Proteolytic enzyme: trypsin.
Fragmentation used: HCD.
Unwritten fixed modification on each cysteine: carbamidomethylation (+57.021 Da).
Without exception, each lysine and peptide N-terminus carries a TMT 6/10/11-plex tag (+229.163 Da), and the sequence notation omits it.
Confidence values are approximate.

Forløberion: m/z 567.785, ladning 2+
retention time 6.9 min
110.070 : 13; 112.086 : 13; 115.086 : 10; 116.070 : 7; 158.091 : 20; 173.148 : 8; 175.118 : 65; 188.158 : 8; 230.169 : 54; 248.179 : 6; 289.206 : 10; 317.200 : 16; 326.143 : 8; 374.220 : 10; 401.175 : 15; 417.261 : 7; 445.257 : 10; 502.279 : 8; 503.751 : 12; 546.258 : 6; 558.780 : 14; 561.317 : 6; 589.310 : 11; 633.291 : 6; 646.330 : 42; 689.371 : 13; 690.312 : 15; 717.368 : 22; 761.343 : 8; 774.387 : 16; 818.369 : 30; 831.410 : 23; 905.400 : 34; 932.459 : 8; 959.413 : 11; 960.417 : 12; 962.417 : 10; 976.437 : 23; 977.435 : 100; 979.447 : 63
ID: SGAGSGAGGER
Probability: 99%
Alternatives: none close
Modifications: only the fixed ones | Molecular formula: C41[13C]4H76N15[15N]O18 | Bond coverage: 10 of 10 | Stretches of unproven order: none
Fragment assignments:
110.070 : 13 "unknown"; 112.086 : 13 "imm. R-NH3"; 115.086 : 10 "unknown"; 116.070 : 7 "unknown"; 158.091 : 20 "y1-NH3"; 173.148 : 8 "unknown"; 175.118 : 65 "y1"; 188.158 : 8 "unknown"; 230.169 : 54 "tag ion"; 248.179 : 6 "unknown"; 289.206 : 10 "a1"; 317.200 : 16 "b1"; 326.143 : 8 "unknown"; 374.220 : 10 "b2"; 401.175 : 15 "y4-NH3"; 417.261 : 7 "a3"; 445.257 : 10 "b3"; 502.279 : 8 "b4"; 503.751 : 12 "unknown"; 546.258 : 6 "y6"; 558.780 : 14 "precursor-H2O 2+"; 561.317 : 6 "a5"; 589.310 : 11 "b5"; 633.291 : 6 "y7"; 646.330 : 42 "b6"; 689.371 : 13 "a7"; 690.312 : 15 "y8"; 717.368 : 22 "b7"; 761.343 : 8 "y9"; 774.387 : 16 "b8"; 818.369 : 30 "y10"; 831.410 : 23 "b9"; 905.400 : 34 "unknown"; 932.459 : 8 "unknown"; 959.413 : 11 "unknown"; 960.417 : 12 "unknown"; 962.417 : 10 "unknown"; 976.437 : 23 "unknown"; 977.435 : 100 "unknown"; 979.447 : 63 "unknown"